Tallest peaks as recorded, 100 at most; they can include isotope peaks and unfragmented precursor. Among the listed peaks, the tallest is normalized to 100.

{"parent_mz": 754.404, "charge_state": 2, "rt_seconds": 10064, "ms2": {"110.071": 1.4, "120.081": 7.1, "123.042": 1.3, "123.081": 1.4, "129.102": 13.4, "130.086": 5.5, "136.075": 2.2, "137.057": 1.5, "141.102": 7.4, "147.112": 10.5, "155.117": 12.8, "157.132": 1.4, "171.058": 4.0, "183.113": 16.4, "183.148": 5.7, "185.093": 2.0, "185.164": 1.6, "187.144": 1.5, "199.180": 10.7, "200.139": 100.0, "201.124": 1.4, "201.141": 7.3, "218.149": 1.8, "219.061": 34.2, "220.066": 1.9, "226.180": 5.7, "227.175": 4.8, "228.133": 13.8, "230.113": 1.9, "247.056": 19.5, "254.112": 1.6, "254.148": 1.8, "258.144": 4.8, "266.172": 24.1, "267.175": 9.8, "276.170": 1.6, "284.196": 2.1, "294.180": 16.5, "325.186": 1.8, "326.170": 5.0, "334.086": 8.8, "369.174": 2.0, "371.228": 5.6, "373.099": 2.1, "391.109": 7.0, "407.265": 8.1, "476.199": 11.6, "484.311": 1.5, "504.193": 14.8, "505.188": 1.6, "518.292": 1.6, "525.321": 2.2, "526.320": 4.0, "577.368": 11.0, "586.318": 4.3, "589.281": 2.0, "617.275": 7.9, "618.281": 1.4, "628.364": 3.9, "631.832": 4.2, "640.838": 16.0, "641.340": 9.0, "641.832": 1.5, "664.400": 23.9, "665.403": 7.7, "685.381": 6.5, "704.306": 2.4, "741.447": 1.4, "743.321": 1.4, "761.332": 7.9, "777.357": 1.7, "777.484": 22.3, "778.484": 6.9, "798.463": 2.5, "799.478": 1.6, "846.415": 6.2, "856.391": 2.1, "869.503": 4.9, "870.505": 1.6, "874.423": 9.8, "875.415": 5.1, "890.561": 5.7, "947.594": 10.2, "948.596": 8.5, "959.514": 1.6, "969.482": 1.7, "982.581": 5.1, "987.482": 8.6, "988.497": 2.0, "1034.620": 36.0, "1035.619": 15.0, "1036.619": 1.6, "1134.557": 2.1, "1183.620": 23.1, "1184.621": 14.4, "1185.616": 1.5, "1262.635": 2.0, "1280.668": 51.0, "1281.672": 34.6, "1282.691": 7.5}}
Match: NIPC[Methylthio]SGLLSGLIFK (0.99)
Source protein: Long-chain-fatty-acid--CoA ligase 4 (FAA4, P47912); Protein positions: 400-413; Taxon: Saccharomyces cerevisiae; Residues the ladder does not order: N1-I2, G10-L11
Identified fragments:
* 120.081 = imm(F)
* 129.102 = y1-H2O
* 130.086 = y1-NH3
* 147.112 = y1
* 183.113 = LS-H2O internal
* 199.180 = LL-CO internal
* 200.139 = a2
* 201.124 = LS internal
* 201.141 = a2 13C
* 219.061 = PC[Methylthio]-CO internal
* 220.066 = PC[Methylthio]-CO internal 13C
* 227.175 = LL internal
* 228.133 = b2
* 247.056 = PC[Methylthio] internal
* 258.144 = SGL internal
* 276.170 = y2-H2O
* 284.196 = GLL internal
* 294.180 = y2
* 325.186 = b3
* 334.086 = PC[Methylthio]S internal
* 371.228 = SGLL internal
* 391.109 = PC[Methylthio]SG internal
* 407.265 = y3
* 504.193 = PC[Methylthio]SGL internal
* 577.368 = y5
* 617.275 = PC[Methylthio]SGLL internal
* 618.281 = PC[Methylthio]SGLL internal 13C
* 631.832 = y12-H2O++
* 640.838 = y12++
* 641.340 = y12++ 13C
* 664.400 = y6
* 665.403 = y6 13C
* 777.484 = y7
* 778.484 = y7 13C
* 890.561 = y8
* 947.594 = y9
* 948.596 = y9 13C
* 1034.620 = y10
* 1035.619 = y10 13C
* 1036.619 = y10 13C2
* 1183.620 = y11
* 1184.621 = y11 13C
* 1185.616 = y11 13C2
* 1280.668 = y12
* 1281.672 = y12 13C

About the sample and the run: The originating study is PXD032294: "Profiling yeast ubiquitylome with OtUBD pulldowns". The sample comes from Saccharomyces cerevisiae. Conditions of this sample: material: whole cell lysate, affinity pulldown eluate; medium: YPD; time: mid-exponential phase. The peptides come from proteins digested with trypsin. Instrument for these spectra: Q Exactive.